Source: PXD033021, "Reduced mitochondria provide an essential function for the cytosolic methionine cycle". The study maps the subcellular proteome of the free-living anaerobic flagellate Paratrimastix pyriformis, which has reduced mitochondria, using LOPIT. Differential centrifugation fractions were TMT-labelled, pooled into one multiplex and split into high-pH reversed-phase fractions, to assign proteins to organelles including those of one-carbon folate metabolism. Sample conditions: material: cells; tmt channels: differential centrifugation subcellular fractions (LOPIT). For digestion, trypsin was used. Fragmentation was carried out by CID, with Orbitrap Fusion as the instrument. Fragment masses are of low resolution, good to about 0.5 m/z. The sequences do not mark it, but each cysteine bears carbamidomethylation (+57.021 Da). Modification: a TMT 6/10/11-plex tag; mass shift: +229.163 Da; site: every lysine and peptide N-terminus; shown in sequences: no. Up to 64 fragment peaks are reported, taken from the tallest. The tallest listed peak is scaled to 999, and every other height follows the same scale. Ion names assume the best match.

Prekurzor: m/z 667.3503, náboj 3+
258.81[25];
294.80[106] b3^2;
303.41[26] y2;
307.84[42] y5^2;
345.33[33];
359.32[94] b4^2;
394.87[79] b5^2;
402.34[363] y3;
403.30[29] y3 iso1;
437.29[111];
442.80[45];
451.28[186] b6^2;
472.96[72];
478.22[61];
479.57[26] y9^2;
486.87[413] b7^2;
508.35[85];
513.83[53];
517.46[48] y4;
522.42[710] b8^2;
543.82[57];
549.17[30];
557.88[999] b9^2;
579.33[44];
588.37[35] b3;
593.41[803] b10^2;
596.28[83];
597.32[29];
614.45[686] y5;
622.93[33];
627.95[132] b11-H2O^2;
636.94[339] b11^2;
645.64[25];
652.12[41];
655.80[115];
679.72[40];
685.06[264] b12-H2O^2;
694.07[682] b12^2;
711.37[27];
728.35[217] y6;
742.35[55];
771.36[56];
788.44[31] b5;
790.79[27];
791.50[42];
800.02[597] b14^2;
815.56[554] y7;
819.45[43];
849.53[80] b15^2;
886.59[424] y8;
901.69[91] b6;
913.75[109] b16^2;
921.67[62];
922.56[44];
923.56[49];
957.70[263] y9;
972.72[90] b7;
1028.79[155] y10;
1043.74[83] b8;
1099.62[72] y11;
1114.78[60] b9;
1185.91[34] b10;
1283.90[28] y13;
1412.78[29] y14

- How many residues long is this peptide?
  It contains 17 residues.

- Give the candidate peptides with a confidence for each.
  - SRDEAIAAAASNPDVQR 99%

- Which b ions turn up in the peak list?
  b3, b4, b5, b6, b7, b8, b9, b10, b11, b12, b14, b15 and b16.

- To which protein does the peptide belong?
  Uncharacterized protein (PAPYR_11832, A0ABQ8UA02), residues 272 to 288.

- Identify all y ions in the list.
  y2, y3, y4, y5, y6, y7, y8, y9, y10, y11, y13 and y14.

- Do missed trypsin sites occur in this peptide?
  Missed after R2; count 1.